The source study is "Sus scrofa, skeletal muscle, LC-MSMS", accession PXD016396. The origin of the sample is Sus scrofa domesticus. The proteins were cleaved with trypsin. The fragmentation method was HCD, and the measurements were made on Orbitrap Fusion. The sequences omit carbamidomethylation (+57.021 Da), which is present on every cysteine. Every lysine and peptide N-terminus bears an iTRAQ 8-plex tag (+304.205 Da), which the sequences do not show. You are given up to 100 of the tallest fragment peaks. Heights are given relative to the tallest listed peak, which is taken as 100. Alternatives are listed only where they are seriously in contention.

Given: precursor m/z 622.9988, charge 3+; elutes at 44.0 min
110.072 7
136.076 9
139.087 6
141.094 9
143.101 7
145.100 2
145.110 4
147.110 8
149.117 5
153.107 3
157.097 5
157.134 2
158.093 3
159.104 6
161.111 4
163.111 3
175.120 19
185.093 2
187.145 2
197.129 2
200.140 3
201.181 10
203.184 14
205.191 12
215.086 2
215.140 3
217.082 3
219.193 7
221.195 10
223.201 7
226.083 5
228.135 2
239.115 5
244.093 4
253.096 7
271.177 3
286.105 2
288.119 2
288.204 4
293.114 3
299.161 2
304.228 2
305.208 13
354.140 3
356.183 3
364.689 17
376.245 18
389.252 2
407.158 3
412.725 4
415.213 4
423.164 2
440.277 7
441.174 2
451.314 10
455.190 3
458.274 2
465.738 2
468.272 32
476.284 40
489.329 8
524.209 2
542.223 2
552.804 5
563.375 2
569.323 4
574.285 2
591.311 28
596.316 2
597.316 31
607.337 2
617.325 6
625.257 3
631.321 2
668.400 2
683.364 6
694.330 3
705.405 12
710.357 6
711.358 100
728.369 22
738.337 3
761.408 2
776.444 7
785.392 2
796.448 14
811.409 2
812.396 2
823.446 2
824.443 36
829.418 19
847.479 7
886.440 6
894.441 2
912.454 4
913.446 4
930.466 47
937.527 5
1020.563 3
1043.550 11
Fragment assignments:
- y1, 175.120
- y2, 288.204
- y3, 389.252
- y4, 476.284
- y5, 591.311
- y6, 728.369
- y6(2+), 364.689
- y7, 829.418
- y7(2+), 415.213
- y8, 930.466
- y8(2+), 465.738
- y9, 1043.550
- b1, 468.272
- b2, 597.316
- b3, 711.358
- b4, 824.443
- b5, 937.527
- y1-17, 158.093
- y2-17, 271.177
- y4-18, 458.274
- y5-17, 574.285
- y6-18, 710.357
- y7-18, 811.409
- y7-17, 812.396
- y8-18, 912.454
- y8-17, 913.446
- b3-17, 694.330
- b6-18, 1020.563
- a1, 440.277
- a2, 569.323
- a3, 683.364
- a4, 796.448
- prec-17(3+), 617.325
- int IT-28, 187.145
- int IT-18, 197.129
- int NL-28, 200.140
- int IT, 215.140
- int EN-18, 226.083
- int NL, 228.135
- int TH, 239.115
- int EN, 244.093
- int HD, 253.096
- int THD, 354.140
- int THDS, 441.174
- int TTHD, 455.190
- imm H, 110.072
- imm Y, 136.076
Candidates:
  YENLITTHDSTIR - 99%
Matched intensity: 67%
Bond coverage: 12 of 12
From protein: Fibrinogen gamma chain (FGG, A0A8D1JIK3)
Position in protein: 123-135
Protein's organism: Sus scrofa
Neutral mass: 1865.975 Da